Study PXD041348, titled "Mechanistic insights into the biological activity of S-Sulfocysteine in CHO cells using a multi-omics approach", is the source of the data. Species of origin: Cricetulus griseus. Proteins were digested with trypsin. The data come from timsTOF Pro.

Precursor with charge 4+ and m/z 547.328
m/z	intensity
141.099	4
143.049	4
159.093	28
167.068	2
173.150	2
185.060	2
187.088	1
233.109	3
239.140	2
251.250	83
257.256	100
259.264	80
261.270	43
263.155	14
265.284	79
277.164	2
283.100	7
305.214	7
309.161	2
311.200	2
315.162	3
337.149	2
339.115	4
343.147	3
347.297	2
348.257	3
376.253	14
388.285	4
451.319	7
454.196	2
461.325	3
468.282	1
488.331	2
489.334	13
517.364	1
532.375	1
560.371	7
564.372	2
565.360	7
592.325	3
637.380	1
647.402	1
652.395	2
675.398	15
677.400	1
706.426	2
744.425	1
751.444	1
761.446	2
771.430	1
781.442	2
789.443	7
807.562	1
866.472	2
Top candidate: [TMTpro]-AIADNVK[TMTpro]DWNK[TMTpro]
How sure: 90%
Other contenders: nothing close
Modifications: a TMTpro tag on the N-terminus, a TMTpro tag on K7 and a TMTpro tag on K11 | Formula: C80[13C]21H163N19[15N]6O27 | Monoisotopic mass: 2185.2677 Da | Observed mass: 2185.283 Da
Explained peaks: W immonium 159.093, whole tag 305.214, a1 348.257, b1 376.253, y1 451.319, b2 489.334, a3 532.375, b3 560.371, y2 565.360, a4 647.402, b7-NH3^2 652.395, b4 675.398, y3 751.444, a5 761.446, b5-H2O 771.430, b5 789.443, y4 866.472